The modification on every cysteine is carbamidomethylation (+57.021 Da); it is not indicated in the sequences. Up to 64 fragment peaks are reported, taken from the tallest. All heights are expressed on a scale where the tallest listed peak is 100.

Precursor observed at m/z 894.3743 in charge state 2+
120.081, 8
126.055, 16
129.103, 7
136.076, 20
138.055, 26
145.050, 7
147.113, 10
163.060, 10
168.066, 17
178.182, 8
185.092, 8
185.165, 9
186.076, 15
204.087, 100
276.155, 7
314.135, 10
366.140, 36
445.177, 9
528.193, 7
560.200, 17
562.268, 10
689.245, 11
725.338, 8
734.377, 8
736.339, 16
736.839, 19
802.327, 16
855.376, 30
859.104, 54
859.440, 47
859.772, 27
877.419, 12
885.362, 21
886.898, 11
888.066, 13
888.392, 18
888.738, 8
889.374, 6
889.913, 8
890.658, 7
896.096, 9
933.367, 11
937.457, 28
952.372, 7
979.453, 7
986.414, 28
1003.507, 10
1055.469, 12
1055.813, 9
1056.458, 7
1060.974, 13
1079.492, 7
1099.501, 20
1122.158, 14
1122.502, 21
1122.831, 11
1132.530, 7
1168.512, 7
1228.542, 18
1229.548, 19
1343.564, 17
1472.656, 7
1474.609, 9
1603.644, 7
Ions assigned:
  147.11 y1
  276.16 y2
  855.38 y7
  986.41 y8
  1099.50 y9
  1228.54 y10
  1343.56 y11
  1474.61 y12
  1603.64 y13
  185.09 b2
  314.14 b3
  445.18 b4
  560.20 b5
  689.25 b6
  802.33 b7
  933.37 b8
  129.10 y1-H2O
  885.36 parent-H2O^2+
  136.08 imm Y
  1229.55 y10 M+1
Candidates: {"PSEMDELMSEEAYEK": "confident, 99%"}
Elemental formula: C74H114N16O31S2 | Theoretical neutral mass: 1786.7277 Da | Precursor mass error: +3.5 ppm | Explained intensity: 30% | Bond coverage: 9 of 14 | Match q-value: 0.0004 | Source protein: Glycine cleavage system H protein, mitochondrial (Gcsh, Q91WK5) | Stretches of unproven order: P1-S2, S9-Y13

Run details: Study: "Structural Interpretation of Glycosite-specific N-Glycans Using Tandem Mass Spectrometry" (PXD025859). Recorded for this sample: organism: Mus musculus; material: brain; treatment: sialidase. Digest: trypsin. Instrument: Orbitrap Fusion Lumos, HCD.